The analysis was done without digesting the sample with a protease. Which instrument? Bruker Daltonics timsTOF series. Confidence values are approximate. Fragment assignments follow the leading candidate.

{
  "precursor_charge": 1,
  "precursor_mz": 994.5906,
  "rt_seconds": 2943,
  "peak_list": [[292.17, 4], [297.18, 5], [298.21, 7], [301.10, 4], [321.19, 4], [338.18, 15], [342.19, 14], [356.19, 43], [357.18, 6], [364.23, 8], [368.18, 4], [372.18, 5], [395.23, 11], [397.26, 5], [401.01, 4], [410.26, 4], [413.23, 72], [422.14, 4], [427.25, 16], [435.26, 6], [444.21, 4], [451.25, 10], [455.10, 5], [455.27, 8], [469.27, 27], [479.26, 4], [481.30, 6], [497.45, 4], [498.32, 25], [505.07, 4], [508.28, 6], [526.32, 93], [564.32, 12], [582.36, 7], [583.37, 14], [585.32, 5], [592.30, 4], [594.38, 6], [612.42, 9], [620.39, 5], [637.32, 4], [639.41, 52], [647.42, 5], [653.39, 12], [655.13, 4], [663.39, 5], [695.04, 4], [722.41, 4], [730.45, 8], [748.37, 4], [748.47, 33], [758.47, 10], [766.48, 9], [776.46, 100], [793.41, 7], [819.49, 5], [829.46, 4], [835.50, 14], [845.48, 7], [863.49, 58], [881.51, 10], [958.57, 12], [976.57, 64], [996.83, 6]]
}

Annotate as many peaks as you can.
356.19 (y3), 469.27 (y4), 582.36 (y5), 653.39 (y6), 766.48 (y7), 342.19 (b3), 413.23 (b4), 526.32 (b5), 639.41 (b6), 776.46 (b7), 863.49 (b8), 338.18 (y3-18), 748.47 (y7-18), 395.23 (b4-18), 845.48 (b8-18), 498.32 (a5), 835.50 (a8), 976.57 (precursor-18), 298.21 (internal-IAL), 364.23 (internal-LLH), 435.26 (internal-ALLH)

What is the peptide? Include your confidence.
1. EVIALLHSL 99%

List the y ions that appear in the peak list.
y3, y4, y5, y6 and y7.

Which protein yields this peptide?
Probable E3 ubiquitin-protein ligase HECTD4 (HECTD4, Q9Y4D8), residues 1664 to 1672.

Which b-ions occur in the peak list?
b3, b4, b5, b6, b7 and b8.

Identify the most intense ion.
At m/z 776.46 the ion is b7, which denotes the first 7 residues (EVIALLH), charge 1+.